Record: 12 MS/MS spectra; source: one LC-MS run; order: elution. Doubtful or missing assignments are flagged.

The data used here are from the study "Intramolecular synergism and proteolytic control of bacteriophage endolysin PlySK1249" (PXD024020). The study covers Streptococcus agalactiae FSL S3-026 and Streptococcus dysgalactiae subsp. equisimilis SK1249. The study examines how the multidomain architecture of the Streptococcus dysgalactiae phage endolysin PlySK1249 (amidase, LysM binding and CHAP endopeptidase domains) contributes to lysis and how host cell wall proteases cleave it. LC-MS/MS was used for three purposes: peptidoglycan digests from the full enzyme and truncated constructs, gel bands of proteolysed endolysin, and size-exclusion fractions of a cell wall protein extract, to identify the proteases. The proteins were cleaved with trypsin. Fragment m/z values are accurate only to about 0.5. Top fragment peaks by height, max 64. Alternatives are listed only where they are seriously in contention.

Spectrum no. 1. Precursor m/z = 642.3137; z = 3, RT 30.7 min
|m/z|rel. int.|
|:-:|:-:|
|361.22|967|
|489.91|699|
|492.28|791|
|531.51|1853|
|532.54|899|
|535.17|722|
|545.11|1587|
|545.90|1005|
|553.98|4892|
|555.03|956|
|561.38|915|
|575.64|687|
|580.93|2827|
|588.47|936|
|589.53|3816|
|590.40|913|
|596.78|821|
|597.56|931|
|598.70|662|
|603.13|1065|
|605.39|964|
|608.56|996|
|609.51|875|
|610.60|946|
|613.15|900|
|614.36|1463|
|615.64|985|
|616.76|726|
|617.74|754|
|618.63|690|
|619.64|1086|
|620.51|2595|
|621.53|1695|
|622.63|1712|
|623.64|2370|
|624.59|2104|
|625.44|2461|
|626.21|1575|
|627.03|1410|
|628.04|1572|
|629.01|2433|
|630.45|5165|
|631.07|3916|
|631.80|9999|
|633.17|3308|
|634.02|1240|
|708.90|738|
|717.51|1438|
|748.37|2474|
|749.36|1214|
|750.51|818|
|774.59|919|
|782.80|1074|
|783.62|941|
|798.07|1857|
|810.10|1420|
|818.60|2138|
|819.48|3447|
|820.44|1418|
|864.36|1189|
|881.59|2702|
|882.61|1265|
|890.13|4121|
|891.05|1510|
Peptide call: unknown

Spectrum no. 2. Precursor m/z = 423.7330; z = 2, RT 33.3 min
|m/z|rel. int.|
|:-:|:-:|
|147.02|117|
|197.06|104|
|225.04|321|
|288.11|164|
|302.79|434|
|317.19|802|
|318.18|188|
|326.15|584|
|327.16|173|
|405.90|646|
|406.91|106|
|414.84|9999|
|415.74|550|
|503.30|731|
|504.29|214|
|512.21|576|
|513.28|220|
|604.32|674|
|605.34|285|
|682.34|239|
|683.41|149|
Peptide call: EITGEGLK (90%)
Marked peaks: y1 147.02, b2-H2O 225.04, y6^2+ 302.79, y3 317.19, b3-H2O 326.15, prec-H2O^2+ 414.84, y5 503.30, y5 iso1 504.29, b5-H2O 512.21, b5-H2O iso1 513.28, y6 604.32, y6 iso1 605.34, b7-H2O 682.34

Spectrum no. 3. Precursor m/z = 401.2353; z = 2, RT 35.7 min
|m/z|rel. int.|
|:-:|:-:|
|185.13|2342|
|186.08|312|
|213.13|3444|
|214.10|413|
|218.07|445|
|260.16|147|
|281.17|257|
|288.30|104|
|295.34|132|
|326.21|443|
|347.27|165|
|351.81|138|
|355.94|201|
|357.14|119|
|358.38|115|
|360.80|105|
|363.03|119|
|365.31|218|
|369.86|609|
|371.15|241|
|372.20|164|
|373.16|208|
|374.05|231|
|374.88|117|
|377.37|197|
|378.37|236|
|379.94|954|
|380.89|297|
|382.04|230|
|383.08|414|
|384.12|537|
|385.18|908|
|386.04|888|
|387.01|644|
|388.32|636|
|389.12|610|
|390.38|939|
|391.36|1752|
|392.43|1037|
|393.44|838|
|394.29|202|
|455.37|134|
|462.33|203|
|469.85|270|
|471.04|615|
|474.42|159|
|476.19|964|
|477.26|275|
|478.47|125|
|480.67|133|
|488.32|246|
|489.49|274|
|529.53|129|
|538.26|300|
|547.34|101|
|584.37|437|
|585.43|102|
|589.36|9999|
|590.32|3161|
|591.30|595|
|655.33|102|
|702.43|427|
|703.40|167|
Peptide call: unidentified

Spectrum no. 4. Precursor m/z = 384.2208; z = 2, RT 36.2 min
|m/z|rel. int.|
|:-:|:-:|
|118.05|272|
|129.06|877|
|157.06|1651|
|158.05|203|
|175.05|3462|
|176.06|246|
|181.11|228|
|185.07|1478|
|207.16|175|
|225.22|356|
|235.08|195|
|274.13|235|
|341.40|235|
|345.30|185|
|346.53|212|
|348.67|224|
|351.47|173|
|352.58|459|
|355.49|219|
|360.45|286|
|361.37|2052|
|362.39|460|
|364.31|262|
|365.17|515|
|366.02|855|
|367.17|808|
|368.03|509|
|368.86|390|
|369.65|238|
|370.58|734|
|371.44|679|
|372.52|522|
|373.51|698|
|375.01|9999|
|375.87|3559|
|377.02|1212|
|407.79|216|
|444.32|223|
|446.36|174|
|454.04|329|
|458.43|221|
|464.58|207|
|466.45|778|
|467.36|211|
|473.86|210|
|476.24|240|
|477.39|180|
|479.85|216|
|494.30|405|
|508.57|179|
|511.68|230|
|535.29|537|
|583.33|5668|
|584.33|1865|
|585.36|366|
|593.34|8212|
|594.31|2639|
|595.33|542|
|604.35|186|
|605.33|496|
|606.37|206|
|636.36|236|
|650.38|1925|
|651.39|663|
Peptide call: none found

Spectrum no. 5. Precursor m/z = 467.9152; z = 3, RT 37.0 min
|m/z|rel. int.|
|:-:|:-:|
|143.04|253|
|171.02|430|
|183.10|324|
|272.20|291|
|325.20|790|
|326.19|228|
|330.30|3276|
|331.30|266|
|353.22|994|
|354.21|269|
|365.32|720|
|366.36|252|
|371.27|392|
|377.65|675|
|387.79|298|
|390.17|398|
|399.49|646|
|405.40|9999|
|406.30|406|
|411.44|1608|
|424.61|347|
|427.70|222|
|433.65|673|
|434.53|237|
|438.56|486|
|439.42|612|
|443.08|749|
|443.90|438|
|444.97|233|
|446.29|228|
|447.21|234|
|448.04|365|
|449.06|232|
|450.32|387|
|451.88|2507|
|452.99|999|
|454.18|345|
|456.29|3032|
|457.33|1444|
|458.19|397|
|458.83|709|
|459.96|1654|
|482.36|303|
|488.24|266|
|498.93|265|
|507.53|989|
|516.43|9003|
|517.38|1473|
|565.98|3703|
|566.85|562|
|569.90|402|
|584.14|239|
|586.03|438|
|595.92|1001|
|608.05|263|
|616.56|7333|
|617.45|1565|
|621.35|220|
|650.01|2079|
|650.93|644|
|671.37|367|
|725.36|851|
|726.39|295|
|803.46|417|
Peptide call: no confident match

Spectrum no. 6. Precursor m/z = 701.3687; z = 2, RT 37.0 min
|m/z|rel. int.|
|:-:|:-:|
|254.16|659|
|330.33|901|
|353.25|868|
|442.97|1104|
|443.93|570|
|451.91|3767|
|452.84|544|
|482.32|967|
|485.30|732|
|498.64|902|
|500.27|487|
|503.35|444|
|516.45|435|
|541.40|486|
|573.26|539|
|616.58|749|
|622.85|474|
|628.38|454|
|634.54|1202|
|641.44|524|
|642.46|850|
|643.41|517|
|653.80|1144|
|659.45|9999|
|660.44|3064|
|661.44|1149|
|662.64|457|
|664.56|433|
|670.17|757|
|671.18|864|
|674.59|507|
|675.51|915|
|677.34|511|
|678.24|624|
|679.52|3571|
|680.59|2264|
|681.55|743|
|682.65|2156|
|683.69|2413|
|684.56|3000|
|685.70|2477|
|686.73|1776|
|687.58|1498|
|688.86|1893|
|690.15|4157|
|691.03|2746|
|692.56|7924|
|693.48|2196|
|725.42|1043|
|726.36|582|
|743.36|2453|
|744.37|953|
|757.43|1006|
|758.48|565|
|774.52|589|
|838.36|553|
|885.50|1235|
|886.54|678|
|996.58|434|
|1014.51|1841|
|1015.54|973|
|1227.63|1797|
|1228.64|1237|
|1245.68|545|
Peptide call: GLTVEQDTNLRR (90%)
Marked peaks: b3-H2O 254.16, b4-H2O 353.25, y7-H2O^2+ 442.97, y7^2+ 451.91, b5-H2O 482.32, b5 500.27, y8^2+ 516.45, y4-NH3 541.40, y10^2+ 616.58, b6 628.38, y5-H2O 641.44, y5-NH3 642.46, y5 659.45, y5 iso1 660.44, prec-H2O^2+ 692.56, b7-H2O 725.42, b7 743.36, b7 iso1 744.37, y6-NH3 757.43, y6-NH3 iso1 758.48, y6 774.52, y7-NH3 885.50, y7-NH3 iso1 886.54, y8-NH3 1014.51, y8-NH3 iso1 1015.54, b11 1227.63, b11 iso1 1228.64

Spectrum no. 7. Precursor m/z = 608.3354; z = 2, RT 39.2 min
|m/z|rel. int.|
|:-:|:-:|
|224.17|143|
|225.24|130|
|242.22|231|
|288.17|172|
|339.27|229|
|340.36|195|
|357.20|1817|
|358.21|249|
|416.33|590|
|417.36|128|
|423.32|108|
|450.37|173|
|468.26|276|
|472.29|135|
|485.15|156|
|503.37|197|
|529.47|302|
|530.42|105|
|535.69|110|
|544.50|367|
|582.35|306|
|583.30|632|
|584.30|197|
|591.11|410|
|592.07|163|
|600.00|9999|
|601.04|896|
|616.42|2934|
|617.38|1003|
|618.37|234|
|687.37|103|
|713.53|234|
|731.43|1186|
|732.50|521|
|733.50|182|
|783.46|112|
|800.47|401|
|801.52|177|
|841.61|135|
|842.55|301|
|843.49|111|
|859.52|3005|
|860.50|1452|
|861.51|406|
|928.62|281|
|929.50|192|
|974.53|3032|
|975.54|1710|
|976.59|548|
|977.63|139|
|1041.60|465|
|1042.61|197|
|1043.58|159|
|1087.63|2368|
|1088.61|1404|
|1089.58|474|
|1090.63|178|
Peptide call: KLDKDGQFHK (85%)
Marked peaks: b2 242.22, b3-H2O 339.27, b3 357.20, b3 iso1 358.21, b4-NH3 468.26, y9^2+ 544.50, b5-H2O 582.35, b5-NH3 583.30, b5-NH3 iso1 584.30, y5 616.42, y5 iso1 617.38, y6-H2O 713.53, y6 731.43, y6 iso1 732.50, y7-NH3 842.55, y7-NH3 iso1 843.49, y7 859.52, y7 iso1 860.50, y8 974.53, y8 iso1 975.54, a9 1041.60, y9 1087.63, y9 iso1 1088.61

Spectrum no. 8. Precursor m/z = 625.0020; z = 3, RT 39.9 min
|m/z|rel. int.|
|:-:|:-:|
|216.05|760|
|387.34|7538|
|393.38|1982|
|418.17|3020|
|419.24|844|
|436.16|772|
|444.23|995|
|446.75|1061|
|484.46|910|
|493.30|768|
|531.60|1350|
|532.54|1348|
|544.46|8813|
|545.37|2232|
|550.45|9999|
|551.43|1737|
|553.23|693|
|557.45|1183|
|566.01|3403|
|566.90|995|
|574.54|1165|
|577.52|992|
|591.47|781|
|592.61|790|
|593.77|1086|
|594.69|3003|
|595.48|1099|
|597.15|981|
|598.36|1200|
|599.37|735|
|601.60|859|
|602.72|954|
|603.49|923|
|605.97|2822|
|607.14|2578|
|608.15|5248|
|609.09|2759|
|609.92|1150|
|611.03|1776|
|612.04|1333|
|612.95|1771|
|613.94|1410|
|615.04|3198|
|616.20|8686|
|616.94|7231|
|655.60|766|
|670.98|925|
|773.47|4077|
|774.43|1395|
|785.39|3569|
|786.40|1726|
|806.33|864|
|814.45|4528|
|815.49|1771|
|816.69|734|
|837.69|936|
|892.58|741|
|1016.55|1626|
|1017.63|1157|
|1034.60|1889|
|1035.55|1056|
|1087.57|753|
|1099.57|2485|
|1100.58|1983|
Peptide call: no peptide assigned

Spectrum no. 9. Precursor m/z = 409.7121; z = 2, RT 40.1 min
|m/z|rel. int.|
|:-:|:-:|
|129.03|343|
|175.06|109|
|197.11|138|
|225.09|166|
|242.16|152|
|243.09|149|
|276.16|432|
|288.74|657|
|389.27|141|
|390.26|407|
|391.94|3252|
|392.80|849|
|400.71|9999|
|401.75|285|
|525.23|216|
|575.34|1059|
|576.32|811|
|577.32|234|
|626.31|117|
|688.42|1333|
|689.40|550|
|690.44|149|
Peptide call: WGGEITR (80%)
Marked peaks: y2 276.16, y3 389.27, prec-H2O^2+ 400.71, b5-H2O 525.23, y5 575.34, b6-H2O 626.31

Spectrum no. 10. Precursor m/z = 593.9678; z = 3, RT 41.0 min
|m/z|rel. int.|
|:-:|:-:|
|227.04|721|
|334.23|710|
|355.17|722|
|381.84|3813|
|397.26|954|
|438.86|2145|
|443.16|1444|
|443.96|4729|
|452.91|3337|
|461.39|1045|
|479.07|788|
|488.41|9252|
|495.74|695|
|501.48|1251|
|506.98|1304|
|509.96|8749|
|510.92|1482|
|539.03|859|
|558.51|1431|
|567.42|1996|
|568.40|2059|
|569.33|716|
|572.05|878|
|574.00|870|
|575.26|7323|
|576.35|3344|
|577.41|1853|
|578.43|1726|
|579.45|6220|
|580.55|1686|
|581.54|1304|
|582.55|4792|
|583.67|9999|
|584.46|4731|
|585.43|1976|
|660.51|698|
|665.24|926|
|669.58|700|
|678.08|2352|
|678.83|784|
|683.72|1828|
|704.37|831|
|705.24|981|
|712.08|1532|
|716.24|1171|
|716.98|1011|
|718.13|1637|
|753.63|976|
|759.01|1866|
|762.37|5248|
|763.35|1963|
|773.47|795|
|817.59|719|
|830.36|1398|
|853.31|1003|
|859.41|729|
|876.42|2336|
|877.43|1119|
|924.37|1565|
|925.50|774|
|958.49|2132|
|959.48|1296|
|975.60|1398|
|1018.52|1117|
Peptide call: RYAAIESLNPSGGSETK (95%)
Marked peaks: y8^2+ 381.84, y9^2+ 438.86, b8-H2O^2+ 443.96, b8^2+ 452.91, y10^2+ 495.74, b9^2+ 509.96, y11^2+ 539.03, b10^2+ 558.51, b5 575.26, b5 iso1 576.35, y7 665.24, b6 704.37, y8 762.37, y8 iso1 763.35, b7-H2O 773.47, b16^2+ 817.59, y9-NH3 859.41, y9 876.42, y9 iso1 877.43, b9 1018.52

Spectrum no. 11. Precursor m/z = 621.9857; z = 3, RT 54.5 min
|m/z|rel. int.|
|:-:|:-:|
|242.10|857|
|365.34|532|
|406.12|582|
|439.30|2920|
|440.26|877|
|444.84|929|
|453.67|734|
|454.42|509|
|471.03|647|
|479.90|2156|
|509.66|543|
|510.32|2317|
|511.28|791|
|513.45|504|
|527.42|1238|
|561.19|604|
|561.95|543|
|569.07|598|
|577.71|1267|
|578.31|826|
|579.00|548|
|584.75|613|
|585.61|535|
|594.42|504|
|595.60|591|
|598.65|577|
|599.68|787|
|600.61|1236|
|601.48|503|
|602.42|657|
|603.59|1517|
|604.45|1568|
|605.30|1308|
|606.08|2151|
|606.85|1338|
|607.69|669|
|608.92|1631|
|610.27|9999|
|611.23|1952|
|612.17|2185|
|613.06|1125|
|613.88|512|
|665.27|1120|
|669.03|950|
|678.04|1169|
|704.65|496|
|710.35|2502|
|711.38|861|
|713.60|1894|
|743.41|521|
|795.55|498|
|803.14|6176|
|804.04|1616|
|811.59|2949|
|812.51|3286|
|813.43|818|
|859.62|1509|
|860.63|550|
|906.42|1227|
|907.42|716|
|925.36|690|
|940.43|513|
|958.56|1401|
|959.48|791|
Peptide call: unknown

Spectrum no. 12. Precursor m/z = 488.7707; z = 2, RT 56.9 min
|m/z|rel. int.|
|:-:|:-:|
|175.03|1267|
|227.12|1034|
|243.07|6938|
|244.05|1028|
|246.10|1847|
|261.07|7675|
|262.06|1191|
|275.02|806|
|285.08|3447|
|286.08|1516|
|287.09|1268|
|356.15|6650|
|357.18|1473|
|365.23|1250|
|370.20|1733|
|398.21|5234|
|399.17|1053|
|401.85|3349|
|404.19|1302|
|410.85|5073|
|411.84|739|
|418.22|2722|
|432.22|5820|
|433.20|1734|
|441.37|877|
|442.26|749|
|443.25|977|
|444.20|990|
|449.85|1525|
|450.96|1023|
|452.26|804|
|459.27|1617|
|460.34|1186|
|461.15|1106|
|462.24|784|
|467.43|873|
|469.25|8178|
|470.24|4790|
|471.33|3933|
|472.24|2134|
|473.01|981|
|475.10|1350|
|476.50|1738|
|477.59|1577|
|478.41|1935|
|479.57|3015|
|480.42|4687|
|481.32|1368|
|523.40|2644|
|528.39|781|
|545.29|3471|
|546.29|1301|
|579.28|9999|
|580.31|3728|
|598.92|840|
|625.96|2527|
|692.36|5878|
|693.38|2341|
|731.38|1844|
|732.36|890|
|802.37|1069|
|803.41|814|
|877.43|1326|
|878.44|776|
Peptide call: unidentified